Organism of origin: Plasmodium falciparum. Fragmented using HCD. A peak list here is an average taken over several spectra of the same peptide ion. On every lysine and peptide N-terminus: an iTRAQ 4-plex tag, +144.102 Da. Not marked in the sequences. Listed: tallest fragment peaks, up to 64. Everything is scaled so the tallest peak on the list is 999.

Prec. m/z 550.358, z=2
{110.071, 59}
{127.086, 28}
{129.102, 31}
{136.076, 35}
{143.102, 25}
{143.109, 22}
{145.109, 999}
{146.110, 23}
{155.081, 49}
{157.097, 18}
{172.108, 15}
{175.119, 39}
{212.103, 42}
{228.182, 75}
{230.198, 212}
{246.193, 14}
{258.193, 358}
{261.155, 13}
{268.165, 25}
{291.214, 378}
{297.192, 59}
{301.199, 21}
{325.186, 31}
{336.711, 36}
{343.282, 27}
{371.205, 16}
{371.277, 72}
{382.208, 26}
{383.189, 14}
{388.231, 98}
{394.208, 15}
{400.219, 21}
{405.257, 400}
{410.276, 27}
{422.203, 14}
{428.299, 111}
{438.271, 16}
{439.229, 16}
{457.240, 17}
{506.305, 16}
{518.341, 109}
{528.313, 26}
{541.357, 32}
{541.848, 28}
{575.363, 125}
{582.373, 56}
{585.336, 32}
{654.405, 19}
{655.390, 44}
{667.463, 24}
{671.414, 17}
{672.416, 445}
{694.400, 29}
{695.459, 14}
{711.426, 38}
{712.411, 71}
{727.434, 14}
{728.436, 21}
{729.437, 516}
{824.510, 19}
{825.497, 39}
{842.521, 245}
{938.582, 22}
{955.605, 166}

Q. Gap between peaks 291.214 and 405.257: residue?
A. The step is 114.043; asparagine (N) has residue mass 114.043 and matches it.

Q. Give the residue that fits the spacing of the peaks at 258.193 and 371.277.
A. The distance between the peaks is 113.084, which fits the residue mass of leucine or isoleucine (L/I), 113.084.

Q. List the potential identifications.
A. ILGPGLNK
Posterior probability: 0.99

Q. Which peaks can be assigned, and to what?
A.
ion	m/z
GP-CO internal	127.086
intact tag	145.109
intact tag 13C	146.110
GP internal	155.081
GPG internal	212.103
a1	230.198
b1	258.193
LGP internal	268.165
y1	291.214
LGPG internal	325.186
y5(2+)	336.711
a2	343.282
b2	371.277
PGLN internal	382.208
y2-NH3	388.231
y2	405.257
b3	428.299
y3	518.341
p-H2O(2+)	541.357
p-NH3(2+)	541.848
y4	575.363
b5	582.373
y5-NH3	655.390
a6	667.463
y5	672.416
b6	695.459
y6-NH3	712.411
y6	729.437
y7-NH3	825.497
y7	842.521